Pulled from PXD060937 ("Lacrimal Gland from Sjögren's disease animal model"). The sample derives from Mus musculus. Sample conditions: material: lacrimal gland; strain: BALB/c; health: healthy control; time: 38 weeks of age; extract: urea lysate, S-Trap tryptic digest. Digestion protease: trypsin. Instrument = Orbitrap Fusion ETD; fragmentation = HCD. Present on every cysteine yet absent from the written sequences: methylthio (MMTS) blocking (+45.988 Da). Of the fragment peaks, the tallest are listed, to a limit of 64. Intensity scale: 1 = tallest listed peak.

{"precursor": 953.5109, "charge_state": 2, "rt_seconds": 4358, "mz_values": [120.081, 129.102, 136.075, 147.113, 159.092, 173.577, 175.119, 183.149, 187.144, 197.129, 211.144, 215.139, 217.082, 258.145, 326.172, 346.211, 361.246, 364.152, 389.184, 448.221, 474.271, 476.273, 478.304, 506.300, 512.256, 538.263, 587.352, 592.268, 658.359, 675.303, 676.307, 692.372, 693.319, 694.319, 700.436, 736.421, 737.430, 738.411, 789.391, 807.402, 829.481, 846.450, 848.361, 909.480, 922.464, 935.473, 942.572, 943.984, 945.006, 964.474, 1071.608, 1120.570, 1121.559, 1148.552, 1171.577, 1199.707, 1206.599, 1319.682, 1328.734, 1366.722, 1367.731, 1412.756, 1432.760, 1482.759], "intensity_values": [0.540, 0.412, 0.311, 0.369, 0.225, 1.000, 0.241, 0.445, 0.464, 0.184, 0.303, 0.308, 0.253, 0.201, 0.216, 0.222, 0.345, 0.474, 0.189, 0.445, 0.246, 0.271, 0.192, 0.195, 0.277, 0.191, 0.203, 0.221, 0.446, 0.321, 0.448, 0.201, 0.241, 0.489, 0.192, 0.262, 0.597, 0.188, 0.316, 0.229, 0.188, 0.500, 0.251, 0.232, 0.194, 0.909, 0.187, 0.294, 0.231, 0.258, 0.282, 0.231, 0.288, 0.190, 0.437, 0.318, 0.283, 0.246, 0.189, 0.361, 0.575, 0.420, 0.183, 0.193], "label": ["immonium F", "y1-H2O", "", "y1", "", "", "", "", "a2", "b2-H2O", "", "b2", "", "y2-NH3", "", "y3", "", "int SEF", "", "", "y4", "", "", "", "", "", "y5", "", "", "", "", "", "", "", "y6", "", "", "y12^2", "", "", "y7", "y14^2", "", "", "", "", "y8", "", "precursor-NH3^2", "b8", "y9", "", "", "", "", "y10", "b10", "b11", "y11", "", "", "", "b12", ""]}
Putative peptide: TISEFEKEIELLQAQK (prob. 99%)
Modified residues: none; Formula: C85H140N20O29; Monoisotopic mass: 1905.0095 Da; Intensity explained: 34%; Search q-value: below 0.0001; Protein: Unconventional myosin-Va (Myo5c, E9Q1F5); Position in protein: 1070-1085; Organism: Mus musculus; Measured neutral mass: 1905.007 Da